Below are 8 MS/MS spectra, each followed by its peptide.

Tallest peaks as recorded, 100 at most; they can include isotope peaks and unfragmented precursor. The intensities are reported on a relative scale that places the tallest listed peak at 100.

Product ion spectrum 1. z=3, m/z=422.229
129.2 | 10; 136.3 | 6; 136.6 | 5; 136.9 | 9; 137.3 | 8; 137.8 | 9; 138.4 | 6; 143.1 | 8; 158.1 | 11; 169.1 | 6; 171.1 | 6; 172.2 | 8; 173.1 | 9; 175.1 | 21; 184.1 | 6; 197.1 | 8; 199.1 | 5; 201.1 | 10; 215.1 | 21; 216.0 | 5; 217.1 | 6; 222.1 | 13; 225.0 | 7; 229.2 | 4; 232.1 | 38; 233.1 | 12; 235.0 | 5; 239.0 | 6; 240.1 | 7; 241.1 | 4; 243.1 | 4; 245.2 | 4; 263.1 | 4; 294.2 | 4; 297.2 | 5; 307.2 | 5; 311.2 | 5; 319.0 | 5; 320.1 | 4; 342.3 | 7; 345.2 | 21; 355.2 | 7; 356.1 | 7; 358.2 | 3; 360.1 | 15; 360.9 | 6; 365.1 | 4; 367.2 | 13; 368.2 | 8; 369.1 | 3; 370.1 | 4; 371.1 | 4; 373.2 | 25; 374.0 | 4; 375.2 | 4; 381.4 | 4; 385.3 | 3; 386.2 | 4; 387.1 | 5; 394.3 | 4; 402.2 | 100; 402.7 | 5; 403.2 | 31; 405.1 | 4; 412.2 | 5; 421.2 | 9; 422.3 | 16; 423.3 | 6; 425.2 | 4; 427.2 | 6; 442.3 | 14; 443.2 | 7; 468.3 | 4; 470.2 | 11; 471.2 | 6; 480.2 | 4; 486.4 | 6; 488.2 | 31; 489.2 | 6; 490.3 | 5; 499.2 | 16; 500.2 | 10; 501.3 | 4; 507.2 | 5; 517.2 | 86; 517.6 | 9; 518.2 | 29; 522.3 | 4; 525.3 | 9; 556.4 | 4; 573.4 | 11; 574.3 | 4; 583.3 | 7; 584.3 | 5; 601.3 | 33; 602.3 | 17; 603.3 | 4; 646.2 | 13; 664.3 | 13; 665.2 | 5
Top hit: KMLDLFDGIGR [near certain]
Fragment annotation: y1-NH3 at 158.1, y3^2 at 173.1, y1 at 175.1, y2 at 232.1, y3 at 345.2, b3 at 373.2, b3 M+1 at 374.0, y4 at 402.2, b4-H2O at 470.2, b4 at 488.2, b4 M+1 at 489.2, y5 or b9^2 at 517.2, b5 at 601.3, b5 M+1 at 602.3, y6 at 664.3, y6 M+1 at 665.2

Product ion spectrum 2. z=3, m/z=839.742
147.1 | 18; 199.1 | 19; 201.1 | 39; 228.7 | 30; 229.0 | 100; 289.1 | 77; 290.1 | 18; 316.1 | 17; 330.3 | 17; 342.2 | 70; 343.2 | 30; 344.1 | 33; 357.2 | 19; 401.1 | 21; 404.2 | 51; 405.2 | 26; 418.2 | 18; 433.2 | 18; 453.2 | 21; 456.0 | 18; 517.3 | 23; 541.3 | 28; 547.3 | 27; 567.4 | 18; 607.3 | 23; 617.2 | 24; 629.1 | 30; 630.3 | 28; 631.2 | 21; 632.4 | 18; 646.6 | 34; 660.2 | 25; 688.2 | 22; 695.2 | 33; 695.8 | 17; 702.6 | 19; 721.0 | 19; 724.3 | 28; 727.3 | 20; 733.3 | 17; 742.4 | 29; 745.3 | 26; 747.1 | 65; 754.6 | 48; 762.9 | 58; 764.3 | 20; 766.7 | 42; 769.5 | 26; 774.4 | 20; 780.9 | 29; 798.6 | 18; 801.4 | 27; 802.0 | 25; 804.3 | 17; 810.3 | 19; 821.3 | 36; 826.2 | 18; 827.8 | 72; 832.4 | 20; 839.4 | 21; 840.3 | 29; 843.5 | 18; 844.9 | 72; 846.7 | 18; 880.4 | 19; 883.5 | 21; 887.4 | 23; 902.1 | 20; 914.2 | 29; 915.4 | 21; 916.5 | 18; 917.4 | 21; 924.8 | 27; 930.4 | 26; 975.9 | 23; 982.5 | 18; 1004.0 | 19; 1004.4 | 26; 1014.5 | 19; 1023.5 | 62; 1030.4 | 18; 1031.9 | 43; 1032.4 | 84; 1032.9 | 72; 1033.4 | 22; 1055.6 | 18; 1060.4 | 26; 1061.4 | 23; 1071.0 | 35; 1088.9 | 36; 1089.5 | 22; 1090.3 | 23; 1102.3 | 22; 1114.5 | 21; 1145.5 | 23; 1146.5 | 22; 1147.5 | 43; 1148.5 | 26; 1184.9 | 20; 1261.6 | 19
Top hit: DLLIGGTGGDNDKDDTGKDLLN(+0.98)GGR [very likely]
Fragment annotation: a2 at 201.1, b2 at 229.0, y3 at 289.1, b3 at 342.2, y4 at 404.2, y5 at 517.3, a6 at 541.3, y6 at 630.3, y13^2 at 695.2, b8 or y7-H2O at 727.3, y7 at 745.3, b23^3 at 762.9, y9 at 930.4, y20^2 at 1004.0, y10-NH3 at 1014.5, y21^2 at 1032.4, y22^2 at 1088.9, y23^2 at 1145.5, y11 at 1146.5, y12 at 1261.6

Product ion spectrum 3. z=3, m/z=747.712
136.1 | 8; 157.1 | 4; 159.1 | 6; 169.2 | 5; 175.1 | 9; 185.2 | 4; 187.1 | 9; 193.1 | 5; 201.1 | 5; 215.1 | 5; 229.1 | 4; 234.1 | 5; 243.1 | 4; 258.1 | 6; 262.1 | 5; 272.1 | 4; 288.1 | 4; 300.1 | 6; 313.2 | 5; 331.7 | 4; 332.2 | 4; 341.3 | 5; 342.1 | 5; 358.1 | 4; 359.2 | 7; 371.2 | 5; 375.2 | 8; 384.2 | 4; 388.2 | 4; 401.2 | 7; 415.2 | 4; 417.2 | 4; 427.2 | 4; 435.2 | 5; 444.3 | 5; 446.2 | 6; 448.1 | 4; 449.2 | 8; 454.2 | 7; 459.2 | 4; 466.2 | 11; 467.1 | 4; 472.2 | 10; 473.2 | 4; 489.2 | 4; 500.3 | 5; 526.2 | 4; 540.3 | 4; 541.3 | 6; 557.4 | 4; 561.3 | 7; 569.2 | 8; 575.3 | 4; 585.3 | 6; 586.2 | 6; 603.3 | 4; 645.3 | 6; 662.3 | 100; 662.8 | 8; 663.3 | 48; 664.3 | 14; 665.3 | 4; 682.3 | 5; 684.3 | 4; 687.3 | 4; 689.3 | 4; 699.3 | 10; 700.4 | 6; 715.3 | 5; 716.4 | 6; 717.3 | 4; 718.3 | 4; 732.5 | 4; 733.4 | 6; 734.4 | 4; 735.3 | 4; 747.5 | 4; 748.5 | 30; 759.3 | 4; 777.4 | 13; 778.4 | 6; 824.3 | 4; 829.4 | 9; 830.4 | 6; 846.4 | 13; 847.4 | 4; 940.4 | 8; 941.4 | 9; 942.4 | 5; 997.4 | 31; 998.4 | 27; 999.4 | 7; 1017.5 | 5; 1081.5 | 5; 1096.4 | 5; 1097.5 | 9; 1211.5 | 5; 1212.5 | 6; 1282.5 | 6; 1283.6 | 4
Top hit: LTDAAINFLADVGYDPVYGAR [near certain]
Fragment annotation: immonium Y at 136.1, y1-H2O at 157.1, y1 at 175.1, a2 at 187.1, b2 at 215.1, y2-NH3 at 229.1, b4 at 401.2, y4-NH3 at 449.2, b5-H2O at 454.2, y4 at 466.2, y4 M+1 at 467.1, b5 at 472.2, b6 at 585.3, y6-NH3 at 645.3, y6 at 662.3, b7-NH3 at 682.3, b7 at 699.3, b7 M+1 at 700.4, y7-H2O at 759.3, y7 at 777.4, y7 M+1 at 778.4, b8-NH3 or y15^2 at 829.4, b8 at 846.4, b8 M+1 at 847.4, y8 at 940.4, b9-H2O at 941.4, y9 at 997.4, y10 at 1096.4, y11 at 1211.5, y12 at 1282.5

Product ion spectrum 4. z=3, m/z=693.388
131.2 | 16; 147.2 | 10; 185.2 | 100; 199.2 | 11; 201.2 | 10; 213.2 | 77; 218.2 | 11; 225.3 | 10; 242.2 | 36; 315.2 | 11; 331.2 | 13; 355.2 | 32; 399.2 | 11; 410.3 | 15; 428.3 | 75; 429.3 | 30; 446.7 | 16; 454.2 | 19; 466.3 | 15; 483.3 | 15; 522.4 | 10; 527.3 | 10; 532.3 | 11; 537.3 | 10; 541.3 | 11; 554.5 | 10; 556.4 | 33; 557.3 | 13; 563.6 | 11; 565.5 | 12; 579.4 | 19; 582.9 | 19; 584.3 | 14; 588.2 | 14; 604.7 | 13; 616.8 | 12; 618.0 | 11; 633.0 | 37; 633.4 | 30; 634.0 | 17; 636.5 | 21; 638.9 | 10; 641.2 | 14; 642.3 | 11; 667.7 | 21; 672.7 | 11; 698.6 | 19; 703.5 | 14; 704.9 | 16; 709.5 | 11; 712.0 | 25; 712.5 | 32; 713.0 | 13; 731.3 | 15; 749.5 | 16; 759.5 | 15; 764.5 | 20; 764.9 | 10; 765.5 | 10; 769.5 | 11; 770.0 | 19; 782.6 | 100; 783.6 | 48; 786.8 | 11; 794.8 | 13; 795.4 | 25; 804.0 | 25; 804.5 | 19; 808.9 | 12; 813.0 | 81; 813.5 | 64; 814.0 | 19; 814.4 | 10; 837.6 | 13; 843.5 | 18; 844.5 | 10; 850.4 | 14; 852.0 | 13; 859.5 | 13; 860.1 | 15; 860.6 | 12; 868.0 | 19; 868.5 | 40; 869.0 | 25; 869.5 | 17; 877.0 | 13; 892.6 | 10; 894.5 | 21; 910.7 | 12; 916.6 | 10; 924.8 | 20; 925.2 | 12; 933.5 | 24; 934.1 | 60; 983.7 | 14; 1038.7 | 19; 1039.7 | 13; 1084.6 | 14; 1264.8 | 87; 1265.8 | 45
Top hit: LVLQSDGTPEKQPEKPIAK [near certain]
Fragment annotation: y1 at 147.2, a2 at 185.2, y2-NH3 at 201.2, b2 at 213.2, y2 at 218.2, y3 at 331.2, y4-H2O at 410.3, y4 at 428.3, y4 M+1 at 429.3, b5 at 541.3, y5 at 556.4, y5 M+1 at 557.3, y11^2 at 633.0, y13^2 at 712.0, y7-H2O at 764.5, y14^2 at 769.5, y7 at 782.6, y7 M+1 at 783.6, y15^2 at 813.0, y16^2 at 877.0, y8-H2O at 892.6, y8 at 910.7, y17^2 at 933.5, y9 at 1038.7, y9 M+1 at 1039.7, y11 at 1264.8, y11 M+1 at 1265.8

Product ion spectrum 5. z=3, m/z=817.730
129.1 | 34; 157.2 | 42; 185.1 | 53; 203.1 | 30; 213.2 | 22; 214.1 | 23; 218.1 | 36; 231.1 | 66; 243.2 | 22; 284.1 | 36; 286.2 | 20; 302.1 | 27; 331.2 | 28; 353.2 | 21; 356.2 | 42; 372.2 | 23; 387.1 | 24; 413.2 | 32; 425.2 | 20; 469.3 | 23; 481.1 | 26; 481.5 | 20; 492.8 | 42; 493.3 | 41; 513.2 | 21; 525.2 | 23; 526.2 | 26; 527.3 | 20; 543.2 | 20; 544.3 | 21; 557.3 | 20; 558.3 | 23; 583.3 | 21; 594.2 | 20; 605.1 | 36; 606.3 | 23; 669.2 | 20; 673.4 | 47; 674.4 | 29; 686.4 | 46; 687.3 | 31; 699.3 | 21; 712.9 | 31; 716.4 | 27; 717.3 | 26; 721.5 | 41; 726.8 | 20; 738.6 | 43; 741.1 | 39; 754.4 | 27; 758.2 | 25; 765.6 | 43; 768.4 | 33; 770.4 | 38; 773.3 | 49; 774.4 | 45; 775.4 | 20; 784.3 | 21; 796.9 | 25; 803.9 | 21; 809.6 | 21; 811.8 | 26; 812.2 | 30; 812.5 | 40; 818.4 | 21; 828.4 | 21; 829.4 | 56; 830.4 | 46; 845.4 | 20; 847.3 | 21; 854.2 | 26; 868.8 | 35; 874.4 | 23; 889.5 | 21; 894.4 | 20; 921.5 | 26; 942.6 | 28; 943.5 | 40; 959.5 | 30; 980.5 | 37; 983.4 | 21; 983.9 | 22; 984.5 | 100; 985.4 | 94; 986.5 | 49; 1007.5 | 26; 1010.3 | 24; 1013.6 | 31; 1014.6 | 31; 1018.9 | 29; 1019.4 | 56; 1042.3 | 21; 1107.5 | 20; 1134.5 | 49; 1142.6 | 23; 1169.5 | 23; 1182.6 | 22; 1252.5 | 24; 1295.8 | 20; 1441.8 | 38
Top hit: IATEATELEIESGTPNSPEEIAK + a sodium ion in place of a proton (+21.982 Da) (site open) [very likely]
Fragment annotation: y1-H2O at 129.1, a2 at 157.2, b2 at 185.1, y2 at 218.1, b3 at 286.2, y3 at 331.2, y9^2 at 492.8, y10^2 at 543.2, y6 at 686.4, b7 at 716.4, y7 at 773.3, b8 at 829.4, y16^2 at 868.8, b17-H2O^2 at 874.4, y18^2 at 983.9, y9 at 984.5, y19^2 at 1019.4, y21^2 at 1134.5, y11 at 1142.6, y22^2 at 1169.5

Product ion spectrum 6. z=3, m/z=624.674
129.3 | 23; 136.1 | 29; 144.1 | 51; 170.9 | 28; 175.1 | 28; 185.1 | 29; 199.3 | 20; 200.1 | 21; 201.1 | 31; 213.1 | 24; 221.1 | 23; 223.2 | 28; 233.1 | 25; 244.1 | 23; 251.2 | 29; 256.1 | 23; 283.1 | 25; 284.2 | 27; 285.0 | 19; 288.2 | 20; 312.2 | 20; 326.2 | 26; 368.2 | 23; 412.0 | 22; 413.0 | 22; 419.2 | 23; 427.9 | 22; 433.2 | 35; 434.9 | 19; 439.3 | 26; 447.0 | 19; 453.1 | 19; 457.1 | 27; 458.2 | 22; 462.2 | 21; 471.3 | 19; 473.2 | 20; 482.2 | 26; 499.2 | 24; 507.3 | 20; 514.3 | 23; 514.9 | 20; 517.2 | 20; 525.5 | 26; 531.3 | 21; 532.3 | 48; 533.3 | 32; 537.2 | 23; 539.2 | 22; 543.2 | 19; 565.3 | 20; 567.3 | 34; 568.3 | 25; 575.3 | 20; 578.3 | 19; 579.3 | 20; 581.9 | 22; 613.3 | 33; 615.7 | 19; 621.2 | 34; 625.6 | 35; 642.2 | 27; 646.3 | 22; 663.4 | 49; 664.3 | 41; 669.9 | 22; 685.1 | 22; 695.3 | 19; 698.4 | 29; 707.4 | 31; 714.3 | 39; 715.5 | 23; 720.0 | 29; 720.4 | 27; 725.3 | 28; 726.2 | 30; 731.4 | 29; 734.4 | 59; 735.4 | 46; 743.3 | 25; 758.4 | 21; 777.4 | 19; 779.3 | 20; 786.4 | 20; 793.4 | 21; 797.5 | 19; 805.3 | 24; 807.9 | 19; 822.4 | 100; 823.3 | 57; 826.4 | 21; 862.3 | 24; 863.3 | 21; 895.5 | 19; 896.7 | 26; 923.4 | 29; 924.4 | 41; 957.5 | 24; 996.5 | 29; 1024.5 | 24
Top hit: HLPALMALTTPSVNSYR at M+1 [very likely]
Fragment annotation: immonium Y at 136.1, y1 at 175.1, a2 at 223.2, b2-H2O at 233.1, b2 at 251.2, b4 at 419.2, y8^2 at 462.2, b5-H2O at 514.3, b10^2 at 525.5, b5 at 532.3, y4 at 539.2, b6 at 663.4, y6 at 725.3, b7 at 734.4, y7-NH3 at 805.3, y7 at 822.4, y7 M+1 at 823.3, y8 at 923.4, y9 at 1024.5

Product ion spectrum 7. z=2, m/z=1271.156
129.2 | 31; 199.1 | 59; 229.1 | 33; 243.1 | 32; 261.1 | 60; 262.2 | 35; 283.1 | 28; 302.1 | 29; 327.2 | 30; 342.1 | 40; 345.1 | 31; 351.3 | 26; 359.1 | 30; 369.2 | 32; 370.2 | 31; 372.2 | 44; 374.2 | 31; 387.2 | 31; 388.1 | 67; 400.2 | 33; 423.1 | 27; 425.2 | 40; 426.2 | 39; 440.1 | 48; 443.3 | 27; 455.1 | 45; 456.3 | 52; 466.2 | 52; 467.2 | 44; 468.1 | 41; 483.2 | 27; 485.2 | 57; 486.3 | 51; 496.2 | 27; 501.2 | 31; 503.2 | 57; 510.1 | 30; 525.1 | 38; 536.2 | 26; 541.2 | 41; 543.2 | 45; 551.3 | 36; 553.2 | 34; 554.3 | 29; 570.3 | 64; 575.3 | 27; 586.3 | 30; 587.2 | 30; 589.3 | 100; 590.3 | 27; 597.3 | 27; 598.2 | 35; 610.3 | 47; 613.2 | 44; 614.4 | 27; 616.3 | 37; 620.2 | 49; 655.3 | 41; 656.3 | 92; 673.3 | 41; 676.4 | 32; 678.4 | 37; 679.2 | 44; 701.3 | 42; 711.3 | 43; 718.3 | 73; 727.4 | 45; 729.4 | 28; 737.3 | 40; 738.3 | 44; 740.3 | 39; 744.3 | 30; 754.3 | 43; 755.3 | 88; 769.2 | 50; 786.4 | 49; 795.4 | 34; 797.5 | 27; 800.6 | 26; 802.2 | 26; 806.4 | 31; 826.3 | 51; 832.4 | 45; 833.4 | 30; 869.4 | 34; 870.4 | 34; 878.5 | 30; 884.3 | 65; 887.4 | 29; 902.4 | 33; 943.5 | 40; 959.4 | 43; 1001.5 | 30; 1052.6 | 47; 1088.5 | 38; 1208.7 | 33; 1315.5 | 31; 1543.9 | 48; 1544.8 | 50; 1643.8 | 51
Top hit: IIN(+0.98)GNTDGLVDINLEQLENTINK [very likely]
Fragment annotation: a2 at 199.1, y2-H2O at 243.1, y2 at 261.1, b3 at 342.1, y3 at 374.2, b5-NH3 at 496.2, y5 at 589.3, y5 M+1 at 590.3, b6-NH3 at 597.3, y6 at 718.3, b7 at 729.4, b8 at 786.4, y15^2 at 878.5, y8 at 959.4, y9 at 1088.5, y11 at 1315.5, y13 at 1543.9, y13 M+1 at 1544.8

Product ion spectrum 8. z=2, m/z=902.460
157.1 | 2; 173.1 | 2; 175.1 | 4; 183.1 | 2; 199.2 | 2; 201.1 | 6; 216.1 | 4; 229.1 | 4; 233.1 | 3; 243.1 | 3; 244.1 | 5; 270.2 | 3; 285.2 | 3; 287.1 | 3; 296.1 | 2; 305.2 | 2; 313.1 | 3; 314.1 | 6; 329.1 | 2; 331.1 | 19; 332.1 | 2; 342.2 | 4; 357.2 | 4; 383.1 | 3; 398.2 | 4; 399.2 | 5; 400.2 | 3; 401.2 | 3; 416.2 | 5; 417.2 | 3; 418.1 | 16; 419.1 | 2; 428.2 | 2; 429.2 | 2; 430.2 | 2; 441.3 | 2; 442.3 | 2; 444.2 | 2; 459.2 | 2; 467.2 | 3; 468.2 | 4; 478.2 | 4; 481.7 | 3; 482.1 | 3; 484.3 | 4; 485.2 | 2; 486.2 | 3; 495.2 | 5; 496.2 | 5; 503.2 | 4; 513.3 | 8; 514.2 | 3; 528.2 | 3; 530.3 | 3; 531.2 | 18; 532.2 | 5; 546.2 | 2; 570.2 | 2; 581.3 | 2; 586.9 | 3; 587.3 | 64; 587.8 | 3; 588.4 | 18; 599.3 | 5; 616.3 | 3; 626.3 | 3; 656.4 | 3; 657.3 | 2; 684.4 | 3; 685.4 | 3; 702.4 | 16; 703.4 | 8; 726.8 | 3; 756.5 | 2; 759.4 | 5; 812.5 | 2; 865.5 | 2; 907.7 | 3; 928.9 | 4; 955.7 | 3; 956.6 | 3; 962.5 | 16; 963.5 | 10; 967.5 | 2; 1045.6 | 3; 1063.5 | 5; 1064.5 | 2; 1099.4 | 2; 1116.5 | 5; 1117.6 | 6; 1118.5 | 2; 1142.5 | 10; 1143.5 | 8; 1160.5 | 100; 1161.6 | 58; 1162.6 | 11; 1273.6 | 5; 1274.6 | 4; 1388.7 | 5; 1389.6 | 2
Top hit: LSSQDIPTPYN(+0.98)GLLER [near certain]
Fragment annotation: y1-H2O at 157.1, a2 at 173.1, y1 at 175.1, b2-H2O at 183.1, b2 at 201.1, b3-H2O at 270.2, y2-NH3 at 287.1, b4-H2O at 398.2, b4 at 416.2, y3 at 417.2, a5 at 503.2, y4 at 530.3, b5 at 531.2, y5 at 587.3, a6 at 616.3, b6-H2O at 626.3, y6-H2O at 684.4, y6 at 702.4, y6 M+1 at 703.4, y7 at 865.5, y8 at 962.5, y8 M+1 at 963.5, y9-H2O at 1045.6, y9 at 1063.5, y9 M+1 at 1064.5, y10-H2O at 1142.5, y10 at 1160.5, y10 M+1 at 1161.6, y11 at 1273.6, y12 at 1388.7, y12 M+1 at 1389.6

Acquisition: The sample analysed here came from Trichodesmium erythraeum IMS101. Experimental condition: strain: IMS101. enzyme=trypsin. The spectra were recorded on Orbitrap Fusion. Low-resolution MS/MS; allow 0.5 m/z on fragment masses.